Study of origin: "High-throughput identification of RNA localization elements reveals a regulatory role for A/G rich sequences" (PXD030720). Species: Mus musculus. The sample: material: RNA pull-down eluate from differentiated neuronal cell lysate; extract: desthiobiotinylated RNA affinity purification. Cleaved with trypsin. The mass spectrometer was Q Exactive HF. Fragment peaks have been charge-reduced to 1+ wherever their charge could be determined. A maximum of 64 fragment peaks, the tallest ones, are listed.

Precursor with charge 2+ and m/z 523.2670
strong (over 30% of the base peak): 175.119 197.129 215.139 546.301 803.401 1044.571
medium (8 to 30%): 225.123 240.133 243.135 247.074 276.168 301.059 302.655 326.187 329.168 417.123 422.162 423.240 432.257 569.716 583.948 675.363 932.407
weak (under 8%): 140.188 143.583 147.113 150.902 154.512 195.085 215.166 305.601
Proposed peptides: {"EIEQNGVTR": 0.99}
Modifications: none
Precursor mass error: -0.5 ppm
Cleavages seen: 5 of 8
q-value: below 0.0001
Taxon: Mus musculus
Neutral mass: 1044.519 Da
Residues whose order the peaks leave open: E1-I2, E3-Q4, G6-V7
Explained peaks: 803.401 [y7] | 215.139 [a2] | 546.301 [y5] | 175.119 [y1] | 432.257 [y4] | 276.168 [y2] | 329.168 [y6-NH3^2] | 225.123 [b2-H2O] | 243.135 [b2]